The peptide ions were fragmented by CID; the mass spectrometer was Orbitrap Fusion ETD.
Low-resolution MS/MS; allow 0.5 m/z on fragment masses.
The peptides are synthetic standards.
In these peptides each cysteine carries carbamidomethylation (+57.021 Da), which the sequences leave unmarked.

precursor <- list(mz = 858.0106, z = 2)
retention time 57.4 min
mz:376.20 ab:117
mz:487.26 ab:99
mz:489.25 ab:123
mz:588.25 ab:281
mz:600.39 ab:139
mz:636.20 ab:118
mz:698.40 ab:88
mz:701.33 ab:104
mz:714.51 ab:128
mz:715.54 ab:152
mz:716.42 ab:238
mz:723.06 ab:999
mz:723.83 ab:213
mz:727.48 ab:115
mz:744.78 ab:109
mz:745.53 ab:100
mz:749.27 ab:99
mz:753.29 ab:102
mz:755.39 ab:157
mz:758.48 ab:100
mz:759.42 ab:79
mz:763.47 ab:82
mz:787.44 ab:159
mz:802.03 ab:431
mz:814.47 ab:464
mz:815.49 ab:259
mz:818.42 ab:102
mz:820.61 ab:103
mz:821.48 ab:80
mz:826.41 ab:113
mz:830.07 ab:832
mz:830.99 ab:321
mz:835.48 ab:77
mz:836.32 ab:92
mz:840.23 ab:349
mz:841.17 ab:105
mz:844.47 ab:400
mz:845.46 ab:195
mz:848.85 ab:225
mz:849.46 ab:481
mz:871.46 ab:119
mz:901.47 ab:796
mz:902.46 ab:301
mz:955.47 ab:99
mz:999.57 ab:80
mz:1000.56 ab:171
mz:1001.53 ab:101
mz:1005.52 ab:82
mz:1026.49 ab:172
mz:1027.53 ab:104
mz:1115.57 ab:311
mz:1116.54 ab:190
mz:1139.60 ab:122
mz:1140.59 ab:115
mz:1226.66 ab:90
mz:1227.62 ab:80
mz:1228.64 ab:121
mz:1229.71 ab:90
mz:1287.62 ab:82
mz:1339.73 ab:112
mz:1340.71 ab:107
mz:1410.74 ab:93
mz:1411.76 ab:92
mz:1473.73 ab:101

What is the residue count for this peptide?
Its length is 17 residues.

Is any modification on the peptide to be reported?
None to report.

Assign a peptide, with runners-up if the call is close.
ILFLLDVGGAQVLATGK
Match probability: 99%
Runners-up: nothing close

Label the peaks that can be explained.
376.20 → y4
487.26 → b4
489.25 → y5
588.25 → y6
600.39 → b5
698.40 → y7-18 or b6-17
715.54 → b6
716.42 → y7
787.44 → y8
814.47 → b7
815.49 → b7 isotope
826.41 → y9-18
844.47 → y9
845.46 → y9 isotope
849.46 → prec-18^2+
871.46 → b8
901.47 → y10
902.46 → y10 isotope
999.57 → b10
1000.56 → y11
1001.53 → y11 isotope
1115.57 → y12
1116.54 → y12 isotope
1226.66 → b12
1227.62 → b12 isotope
1228.64 → y13
1229.71 → y13 isotope
1339.73 → b13
1340.71 → b13 isotope
1410.74 → b14
1411.76 → b14 isotope

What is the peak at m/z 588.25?
The ion at m/z 588.25 is y6, corresponding to the last 6 residues (VLATGK), charge 1+.

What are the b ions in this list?
b4, b5, b6, b7, b8, b10, b12, b13 and b14.

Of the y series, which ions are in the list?
y4, y5, y6, y7, y8, y9, y10, y11, y12 and y13.